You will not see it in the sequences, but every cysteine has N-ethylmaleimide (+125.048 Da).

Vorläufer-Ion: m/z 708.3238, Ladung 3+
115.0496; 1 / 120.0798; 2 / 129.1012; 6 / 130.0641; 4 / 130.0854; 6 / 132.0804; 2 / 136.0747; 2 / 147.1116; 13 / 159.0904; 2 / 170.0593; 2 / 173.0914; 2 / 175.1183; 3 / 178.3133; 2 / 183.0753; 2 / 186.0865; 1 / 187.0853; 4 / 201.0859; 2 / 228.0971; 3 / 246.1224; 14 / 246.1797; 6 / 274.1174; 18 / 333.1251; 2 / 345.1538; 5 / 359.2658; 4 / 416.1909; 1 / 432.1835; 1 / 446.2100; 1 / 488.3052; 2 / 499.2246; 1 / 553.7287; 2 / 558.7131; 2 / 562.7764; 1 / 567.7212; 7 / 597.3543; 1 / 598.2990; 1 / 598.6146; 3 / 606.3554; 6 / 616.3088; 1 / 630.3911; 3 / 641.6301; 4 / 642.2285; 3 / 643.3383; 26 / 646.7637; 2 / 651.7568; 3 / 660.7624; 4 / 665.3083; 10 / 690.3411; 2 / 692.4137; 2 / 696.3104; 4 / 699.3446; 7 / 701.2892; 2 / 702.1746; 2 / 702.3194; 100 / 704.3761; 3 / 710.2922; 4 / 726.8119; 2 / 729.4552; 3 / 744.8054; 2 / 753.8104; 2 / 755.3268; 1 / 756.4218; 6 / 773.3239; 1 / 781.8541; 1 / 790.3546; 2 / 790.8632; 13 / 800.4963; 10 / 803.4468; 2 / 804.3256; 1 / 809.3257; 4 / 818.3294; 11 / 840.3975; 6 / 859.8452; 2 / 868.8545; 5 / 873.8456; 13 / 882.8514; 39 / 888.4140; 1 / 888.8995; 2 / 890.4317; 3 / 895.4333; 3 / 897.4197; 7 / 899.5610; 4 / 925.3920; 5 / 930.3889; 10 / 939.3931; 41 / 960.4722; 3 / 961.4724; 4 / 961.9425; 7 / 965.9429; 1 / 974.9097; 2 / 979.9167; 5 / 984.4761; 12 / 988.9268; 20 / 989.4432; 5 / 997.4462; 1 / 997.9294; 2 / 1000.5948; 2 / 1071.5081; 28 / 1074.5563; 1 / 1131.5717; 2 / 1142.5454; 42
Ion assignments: y1-H2O = 129.1012, y1-NH3 = 130.0854, y1 = 147.1116, immonium W = 159.0904, a2 = 173.0914, b2-H2O = 183.0753, b2 = 201.0859, y2 = 246.1797, y3 = 359.2658, y4 = 488.3052, y16^3+ = 598.6146, y17^3+ = 641.6301, y18^3+ = 665.3083, parent-H2O^3+ = 702.3194, y6 = 704.3761, y14-H2O^2+ = 781.8541, y14^2+ = 790.8632, y7 = 803.4468, y15^2+ = 840.3975, y16-H2O^2+ = 888.4140, y16-NH3^2+ = 888.8995, y16^2+ = 897.4197, y17^2+ = 961.9425
Sequence: EAENVGPAQAEWVSEELVK + a calcium ion in place of two protons (+37.947 Da) (site open)
Confidence: fair
Observed mass: 2121.950 Da

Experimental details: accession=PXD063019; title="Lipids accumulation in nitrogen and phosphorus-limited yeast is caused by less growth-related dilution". Species listed for the study: Yarrowia lipolytica and Rhodotorula toruloides. Conditions of this sample: strain: IFO0880; material: cells; method: label-free data-dependent acquisition, Orbitrap Fusion Lumos. Proteins were digested with trypsin. Fragment ions were generated by HCD.